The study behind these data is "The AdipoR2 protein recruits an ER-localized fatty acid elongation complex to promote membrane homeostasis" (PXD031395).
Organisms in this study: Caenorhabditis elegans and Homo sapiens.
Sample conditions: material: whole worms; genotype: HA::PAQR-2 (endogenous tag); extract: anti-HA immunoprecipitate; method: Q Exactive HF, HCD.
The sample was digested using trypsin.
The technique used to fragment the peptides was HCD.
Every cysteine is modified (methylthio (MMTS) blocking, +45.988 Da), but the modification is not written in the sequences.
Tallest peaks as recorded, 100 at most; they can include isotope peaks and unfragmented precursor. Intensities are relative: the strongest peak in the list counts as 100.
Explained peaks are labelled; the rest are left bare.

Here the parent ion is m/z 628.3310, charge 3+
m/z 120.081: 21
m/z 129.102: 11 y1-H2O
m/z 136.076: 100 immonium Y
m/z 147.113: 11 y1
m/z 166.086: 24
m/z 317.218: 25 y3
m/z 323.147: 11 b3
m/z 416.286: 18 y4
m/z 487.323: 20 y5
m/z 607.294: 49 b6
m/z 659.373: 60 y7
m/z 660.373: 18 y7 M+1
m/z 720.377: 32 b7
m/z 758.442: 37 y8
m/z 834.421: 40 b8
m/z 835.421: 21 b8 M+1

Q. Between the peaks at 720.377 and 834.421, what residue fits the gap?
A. The peaks are 114.044 apart, matching asparagine (N) with residue mass 114.043.

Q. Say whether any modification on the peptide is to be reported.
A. No, none to report.

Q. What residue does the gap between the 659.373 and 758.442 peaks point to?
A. They sit 99.069 apart, and that matches valine (V) (residue mass 99.068).

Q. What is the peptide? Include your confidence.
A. NAHLGNINYQVGDAVGLK
Confidence: confident, 99%

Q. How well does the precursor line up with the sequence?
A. Since the calculated m/z is 628.3305, the error works out to +0.8 ppm.